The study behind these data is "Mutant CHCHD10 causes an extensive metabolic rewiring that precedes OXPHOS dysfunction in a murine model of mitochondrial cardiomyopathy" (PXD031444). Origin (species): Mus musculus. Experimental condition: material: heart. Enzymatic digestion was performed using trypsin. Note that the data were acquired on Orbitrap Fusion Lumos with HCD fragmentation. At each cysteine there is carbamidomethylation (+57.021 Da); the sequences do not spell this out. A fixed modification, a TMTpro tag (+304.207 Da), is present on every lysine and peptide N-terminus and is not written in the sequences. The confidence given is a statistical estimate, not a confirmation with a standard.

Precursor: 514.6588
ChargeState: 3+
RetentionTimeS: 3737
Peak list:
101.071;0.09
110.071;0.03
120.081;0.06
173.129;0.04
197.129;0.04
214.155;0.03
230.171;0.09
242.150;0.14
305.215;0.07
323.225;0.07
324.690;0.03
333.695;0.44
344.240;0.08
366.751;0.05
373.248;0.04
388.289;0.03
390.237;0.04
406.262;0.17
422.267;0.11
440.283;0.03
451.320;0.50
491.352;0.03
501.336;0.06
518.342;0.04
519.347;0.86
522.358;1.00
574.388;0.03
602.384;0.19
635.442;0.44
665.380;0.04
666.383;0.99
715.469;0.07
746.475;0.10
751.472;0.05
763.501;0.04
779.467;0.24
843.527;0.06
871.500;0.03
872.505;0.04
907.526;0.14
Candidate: TLM(+15.99)LQIAK
Probability correct: 99%
Competing matches: nothing close
Modified residues: oxidation on M3; Monoisotopic mass: 1540.9508 Da; Precursor error: +2.5 ppm; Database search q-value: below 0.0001; Precursor neutral mass: 1540.955 Da
Ion assignments:
m/z 101.071: imm(Q)
m/z 214.155: internal-LQ-CO
m/z 242.150: internal-LQ
m/z 305.215: cleaved tag
m/z 406.262: b1
m/z 451.320: y1
m/z 491.352: a2
m/z 501.336: b2-H2O
m/z 519.347: b2
m/z 522.358: y2
m/z 602.384: b3-CH4SO
m/z 635.442: y3
m/z 666.383: b3
m/z 715.469: b4-CH4SO
m/z 746.475: y4-NH3
m/z 751.472: a4
m/z 763.501: y4
m/z 779.467: b4
m/z 843.527: b5-CH4SO
m/z 907.526: b5